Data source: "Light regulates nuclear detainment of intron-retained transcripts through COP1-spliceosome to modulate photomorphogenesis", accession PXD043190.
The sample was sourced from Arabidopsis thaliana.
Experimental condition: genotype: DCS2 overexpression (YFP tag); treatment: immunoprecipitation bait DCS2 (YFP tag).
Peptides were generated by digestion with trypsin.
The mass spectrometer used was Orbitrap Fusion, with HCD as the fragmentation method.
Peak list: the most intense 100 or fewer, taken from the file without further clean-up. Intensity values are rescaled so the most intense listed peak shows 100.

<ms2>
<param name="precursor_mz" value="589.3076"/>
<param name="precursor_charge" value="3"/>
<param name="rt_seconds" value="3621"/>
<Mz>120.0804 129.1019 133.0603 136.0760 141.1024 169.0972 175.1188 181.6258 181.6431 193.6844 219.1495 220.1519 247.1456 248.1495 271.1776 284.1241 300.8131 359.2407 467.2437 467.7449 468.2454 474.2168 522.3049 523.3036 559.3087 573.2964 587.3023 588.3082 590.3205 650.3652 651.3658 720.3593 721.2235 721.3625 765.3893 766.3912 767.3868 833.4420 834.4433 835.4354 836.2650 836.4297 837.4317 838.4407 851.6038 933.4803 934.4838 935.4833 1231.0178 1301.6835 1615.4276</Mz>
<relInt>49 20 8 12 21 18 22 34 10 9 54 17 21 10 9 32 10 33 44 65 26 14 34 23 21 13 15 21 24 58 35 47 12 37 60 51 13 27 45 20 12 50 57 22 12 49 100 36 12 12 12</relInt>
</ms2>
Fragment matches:
  120.0804 immonium F
  136.0760 immonium Y
  141.1024 internal PA-CO
  169.0972 internal PA
  175.1188 y1
  219.1495 a2
  220.1519 a2 isotope
  247.1456 b2
  271.1776 y2-NH3
  284.1241 internal PAD
  359.2407 y3
  467.2437 y8²⁺
  474.2168 internal SKEE
  522.3049 y4
  523.3036 y4 isotope
  650.3652 y5
  651.3658 y5 isotope
  720.3593 b6
  721.3625 b6 isotope
  765.3893 y6
  766.3912 y6 isotope
  833.4420 b7
  836.4297 y7
  933.4803 y8
Putative peptide: FVSKEEIPADQYALR (99%)
Modifications: none | Elemental formula: C80H124N20O25 | Monoisotopic mass: 1764.9046 Da | Matched intensity: 56% | Cleavages seen: 9 of 14 | Termini: one end was not made by the enzyme | Residues the ladder does not order: F1-V2, S3-E6, A13-L14